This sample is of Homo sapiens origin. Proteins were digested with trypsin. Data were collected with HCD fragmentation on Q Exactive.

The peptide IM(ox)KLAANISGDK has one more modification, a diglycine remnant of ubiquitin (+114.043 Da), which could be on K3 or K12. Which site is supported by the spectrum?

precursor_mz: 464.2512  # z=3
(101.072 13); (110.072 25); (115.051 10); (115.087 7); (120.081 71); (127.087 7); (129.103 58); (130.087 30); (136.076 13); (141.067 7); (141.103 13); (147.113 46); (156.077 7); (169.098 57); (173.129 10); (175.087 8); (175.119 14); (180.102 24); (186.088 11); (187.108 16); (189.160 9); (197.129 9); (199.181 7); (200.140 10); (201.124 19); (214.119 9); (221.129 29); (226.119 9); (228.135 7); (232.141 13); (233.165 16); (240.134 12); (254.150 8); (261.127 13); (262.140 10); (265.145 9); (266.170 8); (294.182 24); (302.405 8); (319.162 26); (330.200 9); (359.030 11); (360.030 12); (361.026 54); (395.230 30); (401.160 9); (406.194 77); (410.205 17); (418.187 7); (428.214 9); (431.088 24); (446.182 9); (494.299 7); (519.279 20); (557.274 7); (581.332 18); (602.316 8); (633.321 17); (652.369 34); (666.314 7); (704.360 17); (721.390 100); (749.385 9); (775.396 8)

The fragment evidence, y1 at 147.113, y3 at 319.162 and y4 at 406.194, agrees with K3 but not with K12. The modification sits at K3, so the peptide is IM(ox)K(gg)LAANISGDK.

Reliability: 99%
Fragment ions:
129.103 y1-H2O
130.087 y1-NH3
147.113 y1
197.129 b2-CH4SO
261.127 b2
262.140 y2
319.162 y3
406.194 y4
519.279 y5
633.321 y6
704.360 y7
775.396 y8